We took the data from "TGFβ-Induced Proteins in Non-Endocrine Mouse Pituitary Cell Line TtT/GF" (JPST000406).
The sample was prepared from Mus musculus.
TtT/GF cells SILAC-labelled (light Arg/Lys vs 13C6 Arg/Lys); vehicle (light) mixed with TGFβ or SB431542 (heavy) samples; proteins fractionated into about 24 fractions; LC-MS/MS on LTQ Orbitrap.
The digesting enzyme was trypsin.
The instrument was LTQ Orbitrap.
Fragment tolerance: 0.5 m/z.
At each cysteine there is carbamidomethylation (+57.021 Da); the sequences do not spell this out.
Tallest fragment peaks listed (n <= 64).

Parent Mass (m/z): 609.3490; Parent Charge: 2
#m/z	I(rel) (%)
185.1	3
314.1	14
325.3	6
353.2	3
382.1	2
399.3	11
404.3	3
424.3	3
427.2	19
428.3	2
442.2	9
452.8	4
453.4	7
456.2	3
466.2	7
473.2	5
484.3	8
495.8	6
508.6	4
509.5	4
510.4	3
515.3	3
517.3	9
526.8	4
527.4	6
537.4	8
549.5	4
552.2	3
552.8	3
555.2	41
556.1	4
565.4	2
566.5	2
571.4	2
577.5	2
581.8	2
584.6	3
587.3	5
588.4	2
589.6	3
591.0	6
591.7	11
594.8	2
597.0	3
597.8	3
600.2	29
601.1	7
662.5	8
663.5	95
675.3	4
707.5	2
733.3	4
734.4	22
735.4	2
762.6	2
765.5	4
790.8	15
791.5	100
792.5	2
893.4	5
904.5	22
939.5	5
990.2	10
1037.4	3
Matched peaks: 325.3 is y3, 566.5 is y5, 663.5 is y6, 734.4 is y7, 791.5 is y8, 904.5 is y9, 517.3 is y10^2, 185.1 is b2, 314.1 is b3, 427.2 is b4, 484.3 is b5, 555.2 is b6, 765.5 is b8, 893.4 is b9, 1037.4 is b11, 466.2 is b5-H2O, 537.4 is b6-H2O, 399.3 is a4, 456.2 is a5, 600.2 is parent-H2O^2, 428.3 is b4+i, 556.1 is b6+i, 735.4 is y7+i, 792.5 is y8+i
Leading candidate: LAEIGAPIQGSR[+6.0201]
Certainty: high
Modified residues: a heavy SILAC label on R12
Molecular formula: C46[13C]6H90N16O17
Precursor error: -3.0 ppm
Matched intensity: 70%
Bond coverage: 9 of 11
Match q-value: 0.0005
From protein: Splicing factor 3B subunit 2 (Sf3b2, Q3UJB0)
Residues whose order the peaks leave open: L1-A2, G10-S11